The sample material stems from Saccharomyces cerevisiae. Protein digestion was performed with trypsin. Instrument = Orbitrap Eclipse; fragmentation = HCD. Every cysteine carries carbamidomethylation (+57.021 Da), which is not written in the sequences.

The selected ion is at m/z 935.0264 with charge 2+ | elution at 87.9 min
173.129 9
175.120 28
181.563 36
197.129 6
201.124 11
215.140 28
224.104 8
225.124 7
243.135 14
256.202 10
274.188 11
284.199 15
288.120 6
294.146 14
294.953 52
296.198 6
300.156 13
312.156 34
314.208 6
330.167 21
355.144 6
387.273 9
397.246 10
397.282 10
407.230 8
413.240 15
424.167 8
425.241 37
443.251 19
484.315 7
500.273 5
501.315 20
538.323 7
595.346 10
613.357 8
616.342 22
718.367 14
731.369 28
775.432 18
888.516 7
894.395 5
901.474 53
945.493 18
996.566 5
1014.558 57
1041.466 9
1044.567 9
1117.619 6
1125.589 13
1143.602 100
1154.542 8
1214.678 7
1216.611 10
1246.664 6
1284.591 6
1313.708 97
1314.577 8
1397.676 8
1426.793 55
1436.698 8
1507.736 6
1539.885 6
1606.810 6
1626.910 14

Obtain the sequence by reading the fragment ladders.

Precursor: m/z 935.0264; charge: 2+; neutral mass: 1868.038 Da.

y series, C-terminal end first, starting from the mass of water plus a proton (19.018):
y1 175.120: +156.102 = R
y2 274.188: +99.068 = V
y3 387.273: +113.085 = L/I
y4 501.315: +114.042 = N
y5 616.342: +115.027 = D
y6 731.369: +115.027 = D
y? 901.474: +170.105 = tentatively A + V, or G + L/I, order unknown
y? 1014.558: +113.084 = L/I
y? 1143.602: +129.044 = E
y? 1313.708: +170.106 = tentatively A + V, or G + L/I, order unknown
y? 1426.793: +113.085 = L/I
y? 1539.885: +113.092 = L/I
y? 1626.910: +87.025 = S
Beyond the last y ion, up to the whole peptide (MH+): 242.14 = tentatively E + L/I, or K + N, order unknown

Here is the b series, read from the N-terminus and starting from a proton (1.007):
b2 243.135: +242.128 = tentatively E + L/I, or K + N, order unknown
b3 330.167: +87.032 = S
b4 443.251: +113.084 = L/I

So far the sequence reads (242.128 Da)SLL(170.106 Da)EL(170.105 Da)DDNLVR, with masses in place of the unread parts. Leu and Ile weigh the same, so both are written L.

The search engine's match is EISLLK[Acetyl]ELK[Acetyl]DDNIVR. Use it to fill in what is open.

242.128: EI, 242.127 by calculation
170.106: K[Acetyl], 170.106 by calculation
170.105: K[Acetyl], 170.106 by calculation
Peptide mass: 1868.025 Da (calculated).

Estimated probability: 90%
Labelled peaks: y9 1143.602, y10 1313.708, y8 1014.558, y11 1426.793, y7 901.474, b4-H2O 425.241, b3-H2O 312.156, a2 215.140, y1 175.120, y6 731.369, y5 616.342, b3 330.167, y4 501.315, b4 443.251, internal LK[Acetyl] 284.199, internal LK[Acetyl]E 413.240, b2 243.135, y13 1626.910, internal K[Acetyl]E 300.156, y9-H2O 1125.589, y2 274.188, internal IS 201.124, internal LK[Acetyl]-CO 256.202, internal LLK[Acetyl] 397.282, internal IS-CO 173.129, y3 387.273, b2-H2O 225.124, b5-H2O 538.323, internal SLLK[Acetyl] 484.315, internal ISL-H2O 296.198, internal ISL 314.208, y12 1539.885